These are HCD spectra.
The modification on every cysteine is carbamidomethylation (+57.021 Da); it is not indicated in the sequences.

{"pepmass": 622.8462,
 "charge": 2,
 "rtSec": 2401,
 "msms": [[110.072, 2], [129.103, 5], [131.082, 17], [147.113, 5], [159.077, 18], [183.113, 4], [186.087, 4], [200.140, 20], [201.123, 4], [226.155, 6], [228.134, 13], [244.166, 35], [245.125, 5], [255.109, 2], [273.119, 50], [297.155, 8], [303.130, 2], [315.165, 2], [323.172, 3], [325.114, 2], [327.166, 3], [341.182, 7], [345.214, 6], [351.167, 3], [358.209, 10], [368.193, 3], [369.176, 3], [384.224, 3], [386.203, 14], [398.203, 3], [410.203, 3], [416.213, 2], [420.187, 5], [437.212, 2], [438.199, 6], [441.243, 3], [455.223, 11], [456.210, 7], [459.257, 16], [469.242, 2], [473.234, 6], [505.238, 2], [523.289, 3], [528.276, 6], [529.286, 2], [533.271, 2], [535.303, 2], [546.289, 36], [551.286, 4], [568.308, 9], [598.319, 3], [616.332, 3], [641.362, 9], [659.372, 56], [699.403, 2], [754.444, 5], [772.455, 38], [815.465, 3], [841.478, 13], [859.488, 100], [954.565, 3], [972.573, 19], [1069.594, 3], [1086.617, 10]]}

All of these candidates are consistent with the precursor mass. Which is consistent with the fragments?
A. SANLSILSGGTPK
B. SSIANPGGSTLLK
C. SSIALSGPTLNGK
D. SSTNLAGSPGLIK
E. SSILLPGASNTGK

Best fit: A

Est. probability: 0.99
Peak annotations:
* 147.113 = y1
* 244.166 = y2
* 345.214 = y3
* 459.257 = y5
* 546.289 = y6
* 659.372 = y7
* 772.455 = y8
* 859.488 = y9
* 972.573 = y10
* 1086.617 = y11
* 159.077 = b2
* 273.119 = b3
* 386.203 = b4
* 473.234 = b5
* 699.403 = b7
* 129.103 = y1-18
* 226.155 = y2-18
* 384.224 = y4-18
* 441.243 = y5-18
* 528.276 = y6-18
* 641.362 = y7-18
* 754.444 = y8-18
* 841.478 = y9-18
* 954.565 = y10-18
* 1069.594 = y11-17
* 535.303 = y11-17^2
* 255.109 = b3-18
* 368.193 = b4-18
* 369.176 = b4-17
* 455.223 = b5-18
* 456.210 = b5-17
* 568.308 = b6-18
* 131.082 = a2
* 245.125 = a3
* 358.209 = a4
* 183.113 = internal-LS-18
* 186.087 = internal-AN
* 200.140 = internal-NL-28
* 201.123 = internal-LS
* 228.134 = internal-NL
* 297.155 = internal-NLS-18
* 303.130 = internal-SGGT
* 315.165 = internal-NLS